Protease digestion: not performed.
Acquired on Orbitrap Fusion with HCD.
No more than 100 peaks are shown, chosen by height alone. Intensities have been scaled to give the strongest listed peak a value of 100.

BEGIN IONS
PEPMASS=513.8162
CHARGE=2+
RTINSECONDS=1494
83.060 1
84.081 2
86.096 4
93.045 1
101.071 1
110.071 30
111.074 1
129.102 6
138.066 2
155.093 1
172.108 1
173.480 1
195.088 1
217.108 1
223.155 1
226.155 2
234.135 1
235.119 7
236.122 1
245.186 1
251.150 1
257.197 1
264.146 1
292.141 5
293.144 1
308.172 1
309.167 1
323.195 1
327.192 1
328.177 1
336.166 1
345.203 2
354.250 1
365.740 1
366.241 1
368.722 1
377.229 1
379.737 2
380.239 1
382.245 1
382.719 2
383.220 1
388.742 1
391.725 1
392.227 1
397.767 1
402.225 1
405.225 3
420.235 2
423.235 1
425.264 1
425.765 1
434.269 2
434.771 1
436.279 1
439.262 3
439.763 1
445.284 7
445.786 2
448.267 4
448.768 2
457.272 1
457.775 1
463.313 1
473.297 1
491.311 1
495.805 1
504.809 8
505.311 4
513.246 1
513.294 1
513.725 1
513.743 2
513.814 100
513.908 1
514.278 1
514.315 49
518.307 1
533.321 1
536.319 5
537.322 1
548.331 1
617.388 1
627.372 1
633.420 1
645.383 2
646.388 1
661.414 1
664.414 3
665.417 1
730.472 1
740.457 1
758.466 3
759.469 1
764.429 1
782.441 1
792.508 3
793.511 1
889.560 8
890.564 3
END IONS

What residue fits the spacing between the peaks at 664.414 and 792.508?
Measured gap 128.094 versus residue mass 128.095: a match to lysine (K).

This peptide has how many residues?
The peptide is 9 residues long.

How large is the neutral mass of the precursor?
Applying (m/z − 1.00728) × 2 yields 1025.618 Da.

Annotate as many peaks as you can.
y2 at 245.19; y3 at 382.25; y4 at 439.26; y5 at 536.32; y6 at 664.41; y7 at 792.51; y8 at 889.56; y8++ at 445.28; b2 at 235.12; b4 at 491.31; b6 at 645.38; b6++ at 323.20; b7 at 782.44; b7++ at 391.73; b8++ at 448.27; b2-H2O at 217.11; b3-H2O at 345.20; b4-H2O at 473.30; b6-H2O at 627.37; b7-H2O at 764.43; b7-H2O++ at 382.72; a4 at 463.31; a6 at 617.39; precursor-H2O++ at 504.81; precursor++ at 513.81; int(GH) at 195.09; int(HI-CO) at 223.16; int(PK) at 226.16; int(HI) at 251.15; int(KK) at 257.20; int(PGH) at 292.14; int(GHI) at 308.17; int(PKK) at 354.25; int(PGHI) at 405.23; int(KPGH) at 420.24; immonium K-NH3 at 84.08; immonium L/I at 86.10; immonium H at 110.07; immonium H isotope at 111.07; b2 isotope at 236.12; int(PGH) isotope at 293.14; b7-H2O++ isotope at 383.22; b7++ isotope at 392.23; y8++ isotope at 445.79; b8++ isotope at 448.77; precursor-H2O++ isotope at 505.31; precursor++ isotope at 514.32; y5 isotope at 537.32; b6 isotope at 646.39; y6 isotope at 665.42; y7 isotope at 793.51; y8 isotope at 890.56

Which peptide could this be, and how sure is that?
HPKKPGHIL 99%

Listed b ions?
b2, b4, b6, b7 and b8.

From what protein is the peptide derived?
Guanylate-binding protein 1 (GBP1, P32455), residues 85 to 93.

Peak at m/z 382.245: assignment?
m/z 382.245 represents y3, namely the last 3 residues (HIL), charge 1+.

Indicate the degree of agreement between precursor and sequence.
Referenced to the computed m/z of 513.8140, the error is +4.3 ppm.